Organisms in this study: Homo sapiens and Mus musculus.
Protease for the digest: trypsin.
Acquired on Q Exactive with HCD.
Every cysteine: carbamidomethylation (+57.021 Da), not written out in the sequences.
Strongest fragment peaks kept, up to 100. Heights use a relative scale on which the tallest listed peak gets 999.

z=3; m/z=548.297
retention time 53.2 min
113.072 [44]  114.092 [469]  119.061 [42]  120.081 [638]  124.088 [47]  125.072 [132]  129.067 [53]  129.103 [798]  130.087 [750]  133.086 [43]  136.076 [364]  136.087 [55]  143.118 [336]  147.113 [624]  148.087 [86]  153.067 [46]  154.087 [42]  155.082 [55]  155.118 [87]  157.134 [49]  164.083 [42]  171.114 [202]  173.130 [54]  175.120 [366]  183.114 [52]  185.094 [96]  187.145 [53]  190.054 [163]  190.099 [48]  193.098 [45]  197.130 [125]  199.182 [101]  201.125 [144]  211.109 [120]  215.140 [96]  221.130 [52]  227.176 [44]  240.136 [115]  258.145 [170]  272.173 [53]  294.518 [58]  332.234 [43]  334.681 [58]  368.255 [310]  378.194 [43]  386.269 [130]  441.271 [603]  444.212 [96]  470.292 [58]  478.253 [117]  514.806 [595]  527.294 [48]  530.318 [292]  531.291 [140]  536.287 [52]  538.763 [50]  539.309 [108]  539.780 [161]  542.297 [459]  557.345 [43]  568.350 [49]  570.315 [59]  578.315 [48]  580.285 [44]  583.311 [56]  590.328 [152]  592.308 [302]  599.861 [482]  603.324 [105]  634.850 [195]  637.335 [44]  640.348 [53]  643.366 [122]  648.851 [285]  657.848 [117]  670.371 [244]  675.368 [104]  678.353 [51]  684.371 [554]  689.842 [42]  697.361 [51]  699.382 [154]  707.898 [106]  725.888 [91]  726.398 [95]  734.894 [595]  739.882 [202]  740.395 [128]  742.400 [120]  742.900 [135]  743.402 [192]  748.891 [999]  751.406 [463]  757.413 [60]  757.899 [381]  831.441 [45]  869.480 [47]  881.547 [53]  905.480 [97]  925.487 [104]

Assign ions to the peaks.
y1 +K	147.113
y9²⁺	557.345
y11²⁺ +GD	643.366
y13²⁺ +SE	751.406
b8²⁺	478.253
b10²⁺ +VE	592.308
b11²⁺ +L	648.851
b12²⁺ +A	684.371
b13²⁺ +E	748.891
y1-H2O	129.103
y1-NH3	130.087
y2-H2O	258.145
y8-H2O²⁺	470.292
y11-NH3²⁺	634.850
y12-NH3²⁺	699.382
y13-H2O²⁺	742.400
b2-H2O	211.109
b12-H2O²⁺	675.368
b13-H2O²⁺	739.882
a1	114.092
a2	201.125
precursor-H2O³⁺	542.297
y13-H2O²⁺ isotope	742.900
y13-H2O²⁺ 2nd isotope	743.402

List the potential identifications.
- [+42.0106]-VSEGDRLRVELAEK: probable

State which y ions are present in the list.
y1, y9, y11 and y13.

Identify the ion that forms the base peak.
m/z 748.891 is due to b13²⁺, that is, the first 13 residues (VSEGDRLRVELAE), charge 2+.

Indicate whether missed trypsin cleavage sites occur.
Total missed: 2 (after R6 and R8).

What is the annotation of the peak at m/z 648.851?
The signal at m/z 648.851 is annotated b11²⁺: the first 11 residues (VSEGDRLRVEL), charge 2+.